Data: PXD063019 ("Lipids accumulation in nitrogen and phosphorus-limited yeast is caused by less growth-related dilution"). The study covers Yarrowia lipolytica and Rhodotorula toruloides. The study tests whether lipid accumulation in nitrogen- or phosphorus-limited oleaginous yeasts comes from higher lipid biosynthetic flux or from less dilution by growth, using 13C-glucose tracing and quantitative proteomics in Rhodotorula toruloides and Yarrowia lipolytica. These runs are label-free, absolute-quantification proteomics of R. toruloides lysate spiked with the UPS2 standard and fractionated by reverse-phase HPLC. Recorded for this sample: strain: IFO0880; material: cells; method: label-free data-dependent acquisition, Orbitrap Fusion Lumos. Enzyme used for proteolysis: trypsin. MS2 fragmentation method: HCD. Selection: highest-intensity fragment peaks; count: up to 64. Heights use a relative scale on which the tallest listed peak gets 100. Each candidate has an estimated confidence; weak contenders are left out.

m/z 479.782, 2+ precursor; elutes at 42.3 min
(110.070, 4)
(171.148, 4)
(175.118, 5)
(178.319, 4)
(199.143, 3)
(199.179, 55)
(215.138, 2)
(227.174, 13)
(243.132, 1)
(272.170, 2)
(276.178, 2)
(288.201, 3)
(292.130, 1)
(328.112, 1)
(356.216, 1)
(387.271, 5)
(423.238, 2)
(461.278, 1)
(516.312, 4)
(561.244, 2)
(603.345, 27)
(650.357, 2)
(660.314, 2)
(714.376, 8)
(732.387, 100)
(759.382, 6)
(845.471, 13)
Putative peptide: LLESEVIR (50%) / LIESEVIR (50%)
Precursor neutral mass: 957.549 Da
Peaks accounted for (best match): y(1) at 175.12, y(2) at 288.20, y(3) at 387.27, y(4) at 516.31, y(5) at 603.35, y(6) at 732.39, y(7) at 845.47, y(7) 2+ at 423.24, b(2) at 227.17, b(3) at 356.22, y(6)-H2O at 714.38, a(2) at 199.18, internal-LE-CO at 215.14, internal-LE at 243.13